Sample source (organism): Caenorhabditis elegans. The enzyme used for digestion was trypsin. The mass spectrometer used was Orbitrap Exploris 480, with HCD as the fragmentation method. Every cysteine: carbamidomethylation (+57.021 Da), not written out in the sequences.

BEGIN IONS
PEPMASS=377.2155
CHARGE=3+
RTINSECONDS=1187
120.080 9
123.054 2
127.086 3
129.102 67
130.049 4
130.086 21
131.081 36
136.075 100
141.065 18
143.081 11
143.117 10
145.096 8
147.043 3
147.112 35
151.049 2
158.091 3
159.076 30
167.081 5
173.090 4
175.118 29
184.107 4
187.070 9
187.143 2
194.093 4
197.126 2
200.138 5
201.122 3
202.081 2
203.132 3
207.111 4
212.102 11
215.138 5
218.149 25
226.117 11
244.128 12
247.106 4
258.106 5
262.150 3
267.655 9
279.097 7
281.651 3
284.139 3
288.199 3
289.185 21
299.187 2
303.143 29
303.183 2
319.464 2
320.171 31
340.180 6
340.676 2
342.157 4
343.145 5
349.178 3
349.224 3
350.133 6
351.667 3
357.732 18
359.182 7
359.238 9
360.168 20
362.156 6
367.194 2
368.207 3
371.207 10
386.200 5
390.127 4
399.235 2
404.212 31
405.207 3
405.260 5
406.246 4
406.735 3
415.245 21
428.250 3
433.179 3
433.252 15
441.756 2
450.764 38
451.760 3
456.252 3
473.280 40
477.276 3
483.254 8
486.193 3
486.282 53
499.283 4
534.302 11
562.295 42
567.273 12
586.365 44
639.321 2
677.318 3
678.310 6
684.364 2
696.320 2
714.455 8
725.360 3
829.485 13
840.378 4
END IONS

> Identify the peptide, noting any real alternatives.
GTAADKINALR [0.99]

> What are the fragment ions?
y1 175.12
y2 288.20
y3 359.24
y4 473.28
y5 586.37
y6 714.46
y6++ 357.73
y7 829.49
y7++ 415.25
y8++ 450.76
y9++ 486.28
b2 159.08
b8++ 386.20
y1-NH3 158.09
y4-NH3 456.25
y7-NH3++ 406.74
y8-H2O++ 441.76
y9-H2O++ 477.28
b2-H2O 141.07
b3-H2O 212.10
b7-H2O++ 320.17
a2 131.08
parent-H2O+++ 371.21
TAA-H2O internal 226.12
TAA internal 244.13
AAD internal 258.11
ADKI internal 428.25

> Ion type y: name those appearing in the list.
y1, y2, y3, y4, y5, y6, y7, y8 and y9.